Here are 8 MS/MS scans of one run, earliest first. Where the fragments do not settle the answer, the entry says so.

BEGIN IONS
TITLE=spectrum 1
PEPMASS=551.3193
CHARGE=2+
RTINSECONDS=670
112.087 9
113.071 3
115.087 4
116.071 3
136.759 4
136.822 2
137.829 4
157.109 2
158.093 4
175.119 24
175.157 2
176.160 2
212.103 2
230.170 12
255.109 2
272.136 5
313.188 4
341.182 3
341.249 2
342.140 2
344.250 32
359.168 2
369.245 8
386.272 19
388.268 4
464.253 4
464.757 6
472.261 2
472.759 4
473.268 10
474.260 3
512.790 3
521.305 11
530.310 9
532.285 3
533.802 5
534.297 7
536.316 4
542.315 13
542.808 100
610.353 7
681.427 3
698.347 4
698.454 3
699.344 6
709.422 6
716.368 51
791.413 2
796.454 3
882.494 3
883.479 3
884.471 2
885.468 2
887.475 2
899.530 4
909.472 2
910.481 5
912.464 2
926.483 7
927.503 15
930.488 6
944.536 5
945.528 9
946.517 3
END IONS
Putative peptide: (tmt)-RPSGVSNR
Match probability: 0.90
Residues the ladder does not order: P2-S3, G4-N7
Ions assigned: 175.12 [y(1)]; 532.29 [y(5)]; 716.37 [y(7)]; 386.27 [b(1)]; 157.11 [y(1)-H2O]; 158.09 [y(1)-NH3]; 272.14 [y(2)-NH3]; 359.17 [y(3)-NH3]; 699.34 [y(7)-NH3]; 610.35 [b(4)-NH3]; 709.42 [b(5)-NH3]; 796.45 [b(6)-NH3]; 542.32 [p-H2O²⁺]; 542.81 [p-NH3²⁺]; 341.18 [PSGV internal]; 112.09 [R-NH3 immonium]; 230.17 [cleaved tag]

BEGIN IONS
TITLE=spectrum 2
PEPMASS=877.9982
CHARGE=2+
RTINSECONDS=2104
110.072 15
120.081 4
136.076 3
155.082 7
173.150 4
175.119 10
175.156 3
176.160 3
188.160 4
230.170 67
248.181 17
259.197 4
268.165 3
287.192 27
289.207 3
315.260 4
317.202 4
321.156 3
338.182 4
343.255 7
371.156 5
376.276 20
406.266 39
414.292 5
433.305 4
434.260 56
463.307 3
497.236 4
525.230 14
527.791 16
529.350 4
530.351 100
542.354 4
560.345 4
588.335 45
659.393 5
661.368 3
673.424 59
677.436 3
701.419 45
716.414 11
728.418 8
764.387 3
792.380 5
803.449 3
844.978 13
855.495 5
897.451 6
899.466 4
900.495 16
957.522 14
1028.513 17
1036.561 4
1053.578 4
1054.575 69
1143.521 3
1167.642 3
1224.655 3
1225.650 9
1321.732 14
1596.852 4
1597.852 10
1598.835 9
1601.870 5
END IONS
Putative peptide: (tmt)-GFPGLPGPSGEPGK(tmt)
Match probability: 0.99
Residues the ladder does not order: P3-G4, P12-G13
Ions assigned: 376.28 [y(1)]; 530.35 [y(3)]; 659.39 [y(4)]; 716.41 [y(5)]; 803.45 [y(6)]; 900.50 [y(7)]; 957.52 [y(8)]; 1054.58 [y(9)]; 527.79 [y(9)²⁺]; 1321.73 [y(12)]; 661.37 [y(12)²⁺]; 287.19 [b(1)]; 434.26 [b(2)]; 588.34 [b(4)]; 701.42 [b(5)]; 855.50 [b(7)]; 1225.65 [b(11)]; 1036.56 [y(9)-H2O]; 259.20 [a(1)]; 406.27 [a(2)]; 673.42 [a(5)]; 155.08 [PG internal]; 268.17 [PGL internal]; 371.16 [PSGE internal]; 525.23 [PGPSGE internal]; 120.08 [F immonium]; 230.17 [cleaved tag]

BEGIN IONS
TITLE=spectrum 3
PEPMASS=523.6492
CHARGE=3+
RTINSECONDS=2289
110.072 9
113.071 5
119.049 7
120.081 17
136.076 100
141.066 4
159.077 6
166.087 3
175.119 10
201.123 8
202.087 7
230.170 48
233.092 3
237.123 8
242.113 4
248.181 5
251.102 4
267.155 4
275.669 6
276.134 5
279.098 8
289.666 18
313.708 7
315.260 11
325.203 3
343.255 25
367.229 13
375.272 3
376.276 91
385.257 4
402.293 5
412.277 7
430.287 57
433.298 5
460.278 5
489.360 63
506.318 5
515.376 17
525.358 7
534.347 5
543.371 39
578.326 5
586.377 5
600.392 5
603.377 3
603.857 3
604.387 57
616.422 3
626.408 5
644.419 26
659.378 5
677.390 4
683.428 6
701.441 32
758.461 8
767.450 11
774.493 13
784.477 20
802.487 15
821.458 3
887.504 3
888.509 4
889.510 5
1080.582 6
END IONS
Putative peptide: (tmt)-LSITGTYDLK(tmt)
Match probability: 0.99
Protein: Alpha-1-antitrypsin (SERPINA1, P01009)
Residues the ladder does not order: none
Ions assigned: 376.28 [y(1)]; 489.36 [y(2)]; 604.39 [y(3)]; 767.45 [y(4)]; 343.26 [b(1)]; 430.29 [b(2)]; 543.37 [b(3)]; 644.42 [b(4)]; 701.44 [b(5)]; 802.49 [b(6)]; 1080.58 [b(8)]; 586.38 [y(3)-H2O]; 412.28 [b(2)-H2O]; 525.36 [b(3)-H2O]; 626.41 [b(4)-H2O]; 683.43 [b(5)-H2O]; 784.48 [b(6)-H2O]; 315.26 [a(1)]; 402.29 [a(2)]; 515.38 [a(3)]; 616.42 [a(4)]; 774.49 [a(6)]; 141.07 [TG-H2O internal]; 159.08 [TG internal]; 201.12 [SI internal]; 251.10 [YD-CO internal]; 279.10 [YD internal]; 136.08 [Y immonium]; 230.17 [cleaved tag]

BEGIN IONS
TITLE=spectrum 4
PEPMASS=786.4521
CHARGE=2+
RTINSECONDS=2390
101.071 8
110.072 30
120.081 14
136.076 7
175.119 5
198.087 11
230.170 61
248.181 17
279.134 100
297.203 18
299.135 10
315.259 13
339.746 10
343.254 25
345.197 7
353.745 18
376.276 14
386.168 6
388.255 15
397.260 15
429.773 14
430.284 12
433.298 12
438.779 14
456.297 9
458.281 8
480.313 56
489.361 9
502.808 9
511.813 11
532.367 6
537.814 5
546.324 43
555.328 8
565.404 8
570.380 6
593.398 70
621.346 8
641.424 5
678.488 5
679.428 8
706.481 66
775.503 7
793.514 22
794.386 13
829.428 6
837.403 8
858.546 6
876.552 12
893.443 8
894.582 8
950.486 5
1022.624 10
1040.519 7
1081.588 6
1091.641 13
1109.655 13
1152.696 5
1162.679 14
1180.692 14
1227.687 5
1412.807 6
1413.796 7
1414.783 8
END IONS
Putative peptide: (tmt)-DSTFNVFVGK(tmt)
Match probability: 0.90
Protein: Peptidyl-prolyl cis-trans isomerase FKBP9 (FKBP9, O95302)
Residues the ladder does not order: S2-N5
Ions assigned: 376.28 [y(1)]; 433.30 [y(2)]; 532.37 [y(3)]; 679.43 [y(4)]; 1227.69 [y(9)]; 345.20 [b(1)]; 794.39 [b(5)]; 893.44 [b(6)]; 1040.52 [b(7)]; 120.08 [F immonium]; 230.17 [cleaved tag]

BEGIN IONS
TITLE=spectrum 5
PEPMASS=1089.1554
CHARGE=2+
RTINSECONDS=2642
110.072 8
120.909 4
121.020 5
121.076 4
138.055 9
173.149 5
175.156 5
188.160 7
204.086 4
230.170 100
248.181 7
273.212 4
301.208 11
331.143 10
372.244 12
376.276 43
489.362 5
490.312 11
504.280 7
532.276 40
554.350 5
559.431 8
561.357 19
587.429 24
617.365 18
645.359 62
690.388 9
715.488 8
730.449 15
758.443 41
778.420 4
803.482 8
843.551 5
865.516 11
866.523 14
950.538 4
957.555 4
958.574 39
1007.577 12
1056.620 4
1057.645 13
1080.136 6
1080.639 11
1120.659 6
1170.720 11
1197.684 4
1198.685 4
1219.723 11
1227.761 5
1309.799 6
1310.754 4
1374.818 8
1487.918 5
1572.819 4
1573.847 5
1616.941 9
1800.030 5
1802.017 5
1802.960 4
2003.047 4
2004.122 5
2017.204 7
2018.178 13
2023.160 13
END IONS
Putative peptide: (tmt)-K(tmt)QQDVLGFLEANK(tmt)
Match probability: 0.90
Protein: Adapter SH3BGRL (SH3BGRL, O75368)
Residues the ladder does not order: none
Ions assigned: 376.28 [y(1)]; 490.31 [y(2)]; 561.36 [y(3)]; 690.39 [y(4)]; 803.48 [y(5)]; 950.54 [y(6)]; 1007.58 [y(7)]; 1120.66 [y(8)]; 1219.72 [y(9)]; 587.43 [b(1)]; 715.49 [b(2)]; 843.55 [b(3)]; 958.57 [b(4)]; 1057.65 [b(5)]; 1170.72 [b(6)]; 1227.76 [b(7)]; 1374.82 [b(8)]; 1487.92 [b(9)]; 1616.94 [b(10)]; 1802.02 [b(12)]; 1573.85 [y(12)-NH3]; 559.43 [a(1)]; 1080.14 [p-H2O²⁺]; 1080.64 [p-NH3²⁺]; 230.17 [cleaved tag]

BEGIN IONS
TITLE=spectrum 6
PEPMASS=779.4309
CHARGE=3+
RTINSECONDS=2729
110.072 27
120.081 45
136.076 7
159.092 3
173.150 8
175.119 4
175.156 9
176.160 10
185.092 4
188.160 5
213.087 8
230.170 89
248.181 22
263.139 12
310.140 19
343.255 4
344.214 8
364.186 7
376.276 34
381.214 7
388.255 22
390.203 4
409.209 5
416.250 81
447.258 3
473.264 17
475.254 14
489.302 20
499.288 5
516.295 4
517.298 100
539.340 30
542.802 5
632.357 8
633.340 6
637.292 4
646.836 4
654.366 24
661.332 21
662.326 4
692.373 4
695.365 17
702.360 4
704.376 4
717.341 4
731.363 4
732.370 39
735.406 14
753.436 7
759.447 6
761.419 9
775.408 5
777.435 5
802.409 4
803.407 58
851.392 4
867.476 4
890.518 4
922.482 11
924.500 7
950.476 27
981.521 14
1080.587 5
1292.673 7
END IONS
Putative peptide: (tmt)-YPSLSLHGIEGAFSGSGAK(tmt)
Match probability: 0.45
Other candidates: none of these, probability 0.55
Ions assigned: 376.28 [y(1)]; 777.44 [b(5)]; 890.52 [b(6)]; 542.80 [b(8)²⁺]; 692.37 [b(11)²⁺]; 1292.67 [y(12)-NH3]; 646.84 [y(12)-NH3²⁺]; 110.07 [H immonium]; 120.08 [F immonium]; 136.08 [Y immonium]; 230.17 [cleaved tag]

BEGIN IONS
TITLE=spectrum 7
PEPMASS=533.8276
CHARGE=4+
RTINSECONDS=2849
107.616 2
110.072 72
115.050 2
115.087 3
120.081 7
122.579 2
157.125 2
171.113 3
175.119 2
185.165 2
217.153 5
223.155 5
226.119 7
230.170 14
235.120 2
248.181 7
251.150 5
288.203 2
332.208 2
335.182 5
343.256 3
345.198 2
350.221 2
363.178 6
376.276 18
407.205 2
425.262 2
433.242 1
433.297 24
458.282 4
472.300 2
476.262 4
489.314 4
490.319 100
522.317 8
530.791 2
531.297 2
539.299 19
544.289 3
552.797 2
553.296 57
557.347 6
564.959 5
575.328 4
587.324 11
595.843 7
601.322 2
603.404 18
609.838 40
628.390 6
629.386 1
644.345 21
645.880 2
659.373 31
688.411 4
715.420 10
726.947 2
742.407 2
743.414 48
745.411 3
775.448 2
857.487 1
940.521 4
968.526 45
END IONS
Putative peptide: (tmt)-IEDGVPQHLVLVLGGK(tmt)
Match probability: 0.99
Protein: Collagen alpha-3(VI) chain (COL6A3, P12111)
Residues the ladder does not order: P6-Q7, L11-V12
Ions assigned: 376.28 [y(1)]; 433.30 [y(2)]; 217.15 [y(2)²⁺]; 490.32 [y(3)]; 603.40 [y(4)]; 343.26 [b(1)]; 472.30 [b(2)]; 587.32 [b(3)]; 644.35 [b(4)]; 743.41 [b(5)]; 968.53 [b(7)]; 553.30 [b(8)²⁺]; 609.84 [b(9)²⁺]; 659.37 [b(10)²⁺]; 544.29 [b(8)-H2O²⁺]; 601.32 [b(9)-NH3²⁺]; 715.42 [a(5)]; 115.05 [GG internal]; 171.11 [LG internal]; 223.16 [HL-CO internal]; 226.12 [PQ internal]; 251.15 [HL internal]; 350.22 [HLV internal]; 363.18 [PQH internal]; 476.26 [PQHL internal]; 575.33 [PQHLV internal]; 688.41 [PQHLVL internal]; 110.07 [H immonium]; 230.17 [cleaved tag]

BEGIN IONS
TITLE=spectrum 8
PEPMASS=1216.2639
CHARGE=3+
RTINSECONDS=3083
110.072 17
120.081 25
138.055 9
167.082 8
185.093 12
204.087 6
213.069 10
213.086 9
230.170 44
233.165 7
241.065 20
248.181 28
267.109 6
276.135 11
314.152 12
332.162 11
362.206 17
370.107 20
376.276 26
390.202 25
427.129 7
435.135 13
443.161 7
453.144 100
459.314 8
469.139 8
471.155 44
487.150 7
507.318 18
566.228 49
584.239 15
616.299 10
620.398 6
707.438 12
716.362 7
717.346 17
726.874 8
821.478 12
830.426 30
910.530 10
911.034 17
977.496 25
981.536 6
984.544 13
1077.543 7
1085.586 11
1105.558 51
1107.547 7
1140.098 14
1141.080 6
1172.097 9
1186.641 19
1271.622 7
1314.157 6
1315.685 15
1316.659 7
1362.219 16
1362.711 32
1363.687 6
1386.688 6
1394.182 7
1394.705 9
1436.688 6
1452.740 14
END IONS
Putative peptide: (tmt)-C(cam)PETLFQPSFIGMESAGIHETTYNSIMK(tmt)
Match probability: 0.90
Residues the ladder does not order: P2-E3, P8-I18
Ions assigned: 376.28 [y(1)]; 507.32 [y(2)]; 620.40 [y(3)]; 707.44 [y(4)]; 821.48 [y(5)]; 984.54 [y(6)]; 1085.59 [y(7)]; 1186.64 [y(8)]; 1315.69 [y(9)]; 1452.74 [y(10)]; 726.87 [y(10)²⁺]; 1271.62 [y(21)²⁺]; 390.20 [b(1)]; 616.30 [b(3)]; 717.35 [b(4)]; 830.43 [b(5)]; 977.50 [b(6)]; 1105.56 [b(7)]; 362.21 [a(1)]; 314.15 [PSF-H2O internal]; 332.16 [PSF internal]; 716.36 [PETLFQ internal]; 110.07 [H immonium]; 120.08 [F immonium]; 230.17 [cleaved tag]

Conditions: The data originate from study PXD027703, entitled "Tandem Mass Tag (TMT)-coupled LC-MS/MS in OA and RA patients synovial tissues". The material is from Homo sapiens. Synovial tissue lysed in SDT buffer (SDS, Tris, DTT), trypsin digestion, TMT labelling, high pH reversed-phase fractionation into fractions, LC-MS/MS on Q Exactive. Conditions of this sample: run type: fraction series; material: synovial tissue; mixed groups: rheumatoid arthritis pools and osteoarthritis pools; extract: high pH reversed-phase peptide fraction. Proteolytic enzyme: trypsin. Mass spectrometer: Q Exactive. Fragmentation method: HCD.